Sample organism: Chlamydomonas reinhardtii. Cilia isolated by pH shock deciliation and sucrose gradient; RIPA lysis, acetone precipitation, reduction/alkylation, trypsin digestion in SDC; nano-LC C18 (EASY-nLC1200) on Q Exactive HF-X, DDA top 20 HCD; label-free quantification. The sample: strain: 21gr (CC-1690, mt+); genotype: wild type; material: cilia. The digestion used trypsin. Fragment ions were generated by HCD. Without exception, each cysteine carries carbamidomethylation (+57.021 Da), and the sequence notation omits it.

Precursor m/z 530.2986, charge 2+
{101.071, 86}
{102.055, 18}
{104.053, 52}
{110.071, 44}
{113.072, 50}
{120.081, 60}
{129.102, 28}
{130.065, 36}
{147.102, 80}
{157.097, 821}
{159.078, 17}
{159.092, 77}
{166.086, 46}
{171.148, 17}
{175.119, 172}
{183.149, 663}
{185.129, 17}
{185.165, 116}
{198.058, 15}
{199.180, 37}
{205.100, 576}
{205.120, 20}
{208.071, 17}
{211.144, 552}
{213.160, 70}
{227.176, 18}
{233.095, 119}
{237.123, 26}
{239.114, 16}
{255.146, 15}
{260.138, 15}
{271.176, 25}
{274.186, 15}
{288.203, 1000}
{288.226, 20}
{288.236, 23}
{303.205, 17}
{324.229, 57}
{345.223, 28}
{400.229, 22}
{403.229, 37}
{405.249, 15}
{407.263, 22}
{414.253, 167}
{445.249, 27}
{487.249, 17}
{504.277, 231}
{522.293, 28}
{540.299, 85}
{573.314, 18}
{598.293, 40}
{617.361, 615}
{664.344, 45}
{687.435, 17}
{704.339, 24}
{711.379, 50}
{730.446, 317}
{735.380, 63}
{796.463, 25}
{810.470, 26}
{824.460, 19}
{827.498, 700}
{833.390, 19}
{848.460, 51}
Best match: TMPLITDLR
P(correct): 0.99
Modified residues: none
Molecular formula: C46H82N12O14S
Error: +3.0 ppm
Backbone bonds with an ion: 7 of 8
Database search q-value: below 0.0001
Observed mass: 1058.583 Da
Stretches of unproven order: T1-M2
Interpreted peaks:
imm(M) 104.05
y1 175.12
int(PL-CO) 183.15
int(LI-CO) 199.18
a2 205.10
int(PL) 211.14
int(LI) 227.18
b2 233.10
y2-NH3 271.18
y2 288.20
int(PLI) 324.23
y3 403.23
y7-H2O²⁺ 405.25
y7²⁺ 414.25
y4-NH3 487.25
y4 504.28
int(PLITD) 540.30
y5 617.36
y6 730.45
y7-NH3 810.47
y7 827.50